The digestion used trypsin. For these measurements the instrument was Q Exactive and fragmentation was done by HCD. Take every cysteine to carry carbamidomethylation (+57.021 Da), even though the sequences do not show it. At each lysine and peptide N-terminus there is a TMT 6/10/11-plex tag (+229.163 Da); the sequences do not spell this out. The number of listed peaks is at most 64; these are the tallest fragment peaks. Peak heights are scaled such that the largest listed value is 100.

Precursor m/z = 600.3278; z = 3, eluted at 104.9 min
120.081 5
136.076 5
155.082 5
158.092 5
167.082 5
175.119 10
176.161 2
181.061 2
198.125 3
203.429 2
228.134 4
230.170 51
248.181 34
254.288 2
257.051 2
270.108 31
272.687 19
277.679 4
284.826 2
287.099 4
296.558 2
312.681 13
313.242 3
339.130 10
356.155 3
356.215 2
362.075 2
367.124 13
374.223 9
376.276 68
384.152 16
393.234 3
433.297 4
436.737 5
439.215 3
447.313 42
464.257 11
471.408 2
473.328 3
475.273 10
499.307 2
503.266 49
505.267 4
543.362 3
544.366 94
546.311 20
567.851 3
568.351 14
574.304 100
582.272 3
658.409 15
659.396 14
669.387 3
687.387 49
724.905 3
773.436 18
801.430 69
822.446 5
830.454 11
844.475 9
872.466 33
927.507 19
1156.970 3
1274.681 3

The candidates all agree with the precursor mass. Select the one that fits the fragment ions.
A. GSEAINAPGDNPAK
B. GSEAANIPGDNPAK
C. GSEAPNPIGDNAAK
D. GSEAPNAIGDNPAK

Option A. For the b and y ions, the match counts are 15 for A, 13 for B, 5 for C and 10 for D.

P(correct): 99%
Peak identities:
b4: 574.304
y3: 544.366
b6: 801.430
y1: 376.276
tag ion: 230.170
b5: 687.387
b3: 503.266
y2: 447.313
b7: 872.466
internal PGD: 270.108
a4: 546.311
y7: 927.507
y3 2+: 272.687
y5: 773.436
internal PGDN: 384.152
y4: 658.409
a5: 659.396
y6: 830.454
y7 2+: 464.257
a3: 475.273
b2: 374.223
a7: 844.475
internal PG: 155.082
internal IN: 228.134
internal GDN: 287.099
b2-H2O: 356.215